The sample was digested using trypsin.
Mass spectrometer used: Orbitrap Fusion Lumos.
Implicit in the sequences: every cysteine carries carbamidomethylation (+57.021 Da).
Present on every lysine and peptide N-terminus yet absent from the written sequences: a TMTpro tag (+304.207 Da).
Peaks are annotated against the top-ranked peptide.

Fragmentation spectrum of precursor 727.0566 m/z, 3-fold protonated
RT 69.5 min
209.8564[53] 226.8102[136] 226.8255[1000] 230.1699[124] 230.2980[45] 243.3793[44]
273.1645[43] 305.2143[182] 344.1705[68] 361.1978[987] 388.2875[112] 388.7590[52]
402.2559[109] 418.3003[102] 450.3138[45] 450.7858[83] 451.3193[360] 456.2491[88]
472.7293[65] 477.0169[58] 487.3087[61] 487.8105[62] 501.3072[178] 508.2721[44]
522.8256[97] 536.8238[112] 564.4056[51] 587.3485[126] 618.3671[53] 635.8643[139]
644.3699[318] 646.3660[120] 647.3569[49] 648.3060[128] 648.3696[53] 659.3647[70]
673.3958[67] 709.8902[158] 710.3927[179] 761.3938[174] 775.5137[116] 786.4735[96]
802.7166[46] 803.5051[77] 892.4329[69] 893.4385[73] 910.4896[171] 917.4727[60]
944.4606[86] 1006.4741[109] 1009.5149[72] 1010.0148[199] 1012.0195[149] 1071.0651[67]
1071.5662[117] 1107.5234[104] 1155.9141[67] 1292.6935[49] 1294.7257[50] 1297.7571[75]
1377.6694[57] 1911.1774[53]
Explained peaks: y(2) +WR (361.1978), y(5) +ATD (648.3060), y(6) +I (761.3938), y(7) +M (892.4329), y(8) +N (1006.4741), y(9) +T (1107.5234), b(5) (803.5051), b(5)²⁺ (402.2559), b(6)²⁺ +P (450.7858), b(7)²⁺ +T (501.3072), b(8)²⁺ +A (536.8238), b(9)²⁺ +T (587.3485), b(10)²⁺ +N (644.3699), b(11)²⁺ +M (709.8902), y(2)-NH3 (344.1705), b(4)-NH3 (673.3958), b(5)-NH3 (786.4735), a(5) (775.5137), cleaved tag (305.2143), b(11)²⁺ 13C (710.3927), y(7) 13C (893.4385)
Best candidate: RATGLPTATNMIATDWR
ID confidence: 0.99
Other candidates: none close
PTMs: only the fixed ones | Theoretical neutral mass: 2178.1540 Da | Explained intensity: 44% | Neutral mass: 2178.148 Da | Order not shown by the fragments: R1-L5, A13-D15, W16-R17